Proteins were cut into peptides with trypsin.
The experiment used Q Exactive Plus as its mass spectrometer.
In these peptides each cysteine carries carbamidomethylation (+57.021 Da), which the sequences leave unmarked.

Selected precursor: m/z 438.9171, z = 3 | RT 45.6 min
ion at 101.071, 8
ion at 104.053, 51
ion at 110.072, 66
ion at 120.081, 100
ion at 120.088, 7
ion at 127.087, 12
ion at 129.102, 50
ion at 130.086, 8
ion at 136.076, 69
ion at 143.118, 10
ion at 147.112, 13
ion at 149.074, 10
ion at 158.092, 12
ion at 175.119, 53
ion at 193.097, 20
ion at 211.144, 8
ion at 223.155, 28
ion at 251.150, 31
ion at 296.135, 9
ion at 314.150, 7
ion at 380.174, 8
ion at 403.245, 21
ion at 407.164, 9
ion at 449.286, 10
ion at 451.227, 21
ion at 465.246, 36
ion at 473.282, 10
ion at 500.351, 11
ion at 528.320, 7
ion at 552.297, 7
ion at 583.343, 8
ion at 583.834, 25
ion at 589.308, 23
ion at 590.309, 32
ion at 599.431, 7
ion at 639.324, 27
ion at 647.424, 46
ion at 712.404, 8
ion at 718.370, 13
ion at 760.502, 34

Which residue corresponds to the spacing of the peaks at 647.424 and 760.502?
It works out to 113.078, which fits leucine or isoleucine (L/I) (residue mass 113.084).

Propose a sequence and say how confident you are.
{"MQASHLFLVLR": "firm"}

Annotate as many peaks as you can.
175.119: y1, 500.351: y4, 647.424: y5, 760.502: y6, 449.286: y7(2+), 528.320: y9(2+), 158.092: y1-NH3, 583.343: y10-H2O(2+), 583.834: y10-NH3(2+), 223.155: HL-CO internal, 251.150: HL internal, 296.135: ASH internal, 101.071: imm Q, 104.053: imm M, 110.072: imm H, 120.081: imm F